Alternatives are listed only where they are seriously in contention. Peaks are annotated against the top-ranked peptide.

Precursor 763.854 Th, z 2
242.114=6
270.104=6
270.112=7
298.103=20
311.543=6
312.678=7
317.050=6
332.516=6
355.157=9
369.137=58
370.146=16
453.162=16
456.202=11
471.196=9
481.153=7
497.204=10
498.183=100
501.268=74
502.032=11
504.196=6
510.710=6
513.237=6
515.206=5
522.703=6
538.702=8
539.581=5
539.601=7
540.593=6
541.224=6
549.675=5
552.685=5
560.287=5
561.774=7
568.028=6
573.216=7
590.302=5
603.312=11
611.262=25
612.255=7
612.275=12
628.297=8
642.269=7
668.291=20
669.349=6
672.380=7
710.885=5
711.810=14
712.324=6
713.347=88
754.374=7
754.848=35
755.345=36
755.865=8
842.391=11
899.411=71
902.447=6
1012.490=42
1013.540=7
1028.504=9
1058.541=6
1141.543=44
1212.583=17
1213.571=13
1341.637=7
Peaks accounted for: y4 (501.268) | y6 +PD (713.347) | y7 +E (842.391) | y8 +G (899.411) | y9 +L (1012.490) | y10 +E (1141.543) | y11 +A (1212.583) | b4 (515.206) | b5 +L (628.297) | b2-NH3 (298.103) | b3-NH3 (369.137) | b4-H2O (497.204) | b4-NH3 (498.183) | b5-NH3 (611.262) | b6-NH3 (668.291) | precursor-H2O 2+ (754.848) | precursor-NH3 2+ (755.345)
Potential peptides:
#1 QE[+57.0215]AELGEPDPEQK 60%

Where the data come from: The specimen is from Homo sapiens. Protease used: trypsin.